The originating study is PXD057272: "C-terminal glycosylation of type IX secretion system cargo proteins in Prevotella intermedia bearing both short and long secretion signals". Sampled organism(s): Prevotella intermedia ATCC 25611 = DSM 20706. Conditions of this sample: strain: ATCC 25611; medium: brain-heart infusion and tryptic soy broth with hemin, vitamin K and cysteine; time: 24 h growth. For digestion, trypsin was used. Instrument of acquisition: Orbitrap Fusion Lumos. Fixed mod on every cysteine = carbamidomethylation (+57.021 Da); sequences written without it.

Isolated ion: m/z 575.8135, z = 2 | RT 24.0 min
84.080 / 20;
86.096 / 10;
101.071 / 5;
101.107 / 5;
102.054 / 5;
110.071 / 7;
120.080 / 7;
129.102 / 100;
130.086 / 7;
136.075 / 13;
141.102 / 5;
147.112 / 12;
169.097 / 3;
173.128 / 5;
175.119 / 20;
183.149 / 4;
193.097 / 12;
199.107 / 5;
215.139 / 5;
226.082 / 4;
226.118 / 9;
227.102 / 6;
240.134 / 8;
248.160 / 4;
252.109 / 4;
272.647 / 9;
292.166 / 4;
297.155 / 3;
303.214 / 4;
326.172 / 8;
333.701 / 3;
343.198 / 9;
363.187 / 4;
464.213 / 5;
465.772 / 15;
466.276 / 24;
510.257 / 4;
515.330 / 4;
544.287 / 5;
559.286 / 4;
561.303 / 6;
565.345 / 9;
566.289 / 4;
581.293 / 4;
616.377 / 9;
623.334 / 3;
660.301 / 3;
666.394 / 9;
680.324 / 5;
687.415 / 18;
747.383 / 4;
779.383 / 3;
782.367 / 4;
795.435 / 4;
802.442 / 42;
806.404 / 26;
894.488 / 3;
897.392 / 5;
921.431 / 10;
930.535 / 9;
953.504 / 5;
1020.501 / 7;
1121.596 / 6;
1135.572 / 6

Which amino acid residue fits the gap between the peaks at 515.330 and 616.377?
The two peaks differ by 101.047; this matches threonine (T), residue mass 101.048.

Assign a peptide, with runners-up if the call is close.
1) GYKDATVQIR (0.99)

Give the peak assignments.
{"802.44": "y7", "175.12": "y1", "84.08": "immonium K-NH3", "687.42": "y6", "465.77": "y8++", "136.08": "immonium Y", "193.10": "a2", "86.10": "immonium L/I", "616.38": "y5", "930.54": "y8", "464.21": "b4", "101.11": "immonium K", "101.07": "immonium Q", "515.33": "y4"}
Probable co-eluting peptide: KVDPQAFTDK, 2+, precursor 574.80. Ions: y1 147.11, b3 343.20, y3 363.19, y4 510.26, y5 581.29, y7 806.40, y8 921.43, y9 1020.50